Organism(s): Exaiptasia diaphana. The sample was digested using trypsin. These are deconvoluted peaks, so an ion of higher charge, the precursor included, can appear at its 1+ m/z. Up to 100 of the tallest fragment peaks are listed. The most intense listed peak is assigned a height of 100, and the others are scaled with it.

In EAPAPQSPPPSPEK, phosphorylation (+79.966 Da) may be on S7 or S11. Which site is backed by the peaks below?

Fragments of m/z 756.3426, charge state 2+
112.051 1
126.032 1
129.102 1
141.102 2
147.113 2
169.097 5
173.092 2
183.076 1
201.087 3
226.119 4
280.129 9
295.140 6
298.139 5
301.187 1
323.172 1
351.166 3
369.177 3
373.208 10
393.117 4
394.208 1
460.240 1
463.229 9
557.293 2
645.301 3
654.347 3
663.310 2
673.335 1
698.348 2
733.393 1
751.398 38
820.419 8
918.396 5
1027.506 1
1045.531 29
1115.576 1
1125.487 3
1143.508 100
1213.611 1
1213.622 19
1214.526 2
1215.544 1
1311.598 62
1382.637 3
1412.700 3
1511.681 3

Compatible with y5 at 557.293, y6 at 654.347 and y7 at 751.398: S7. Not compatible: S11. The position is S7, as in EAPAPQS[+79.9663]PPPSPEK.

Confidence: 99%
Fragment annotation: 147.113 y1, 373.208 y3, 460.240 y4, 557.293 y5, 654.347 y6, 751.398 y7, 918.396 y8, 1143.508 y10, 1311.598 y12, 1382.637 y13, 201.087 b2, 298.139 b3, 369.177 b4, 129.102 y1-18, 733.393 y7-18, 820.419 y8-98, 1045.531 y10-98, 1125.487 y10-18, 1213.622 y12-98, 183.076 b2-18, 280.129 b3-18, 351.166 b4-18, 663.310 b7-98, 173.092 a2, 1511.681 precursor, 141.102 AP-28 internal, 169.097 AP internal, 226.119 PQ internal, 393.117 PQS[+79.9663] internal, 394.208 PAPQ internal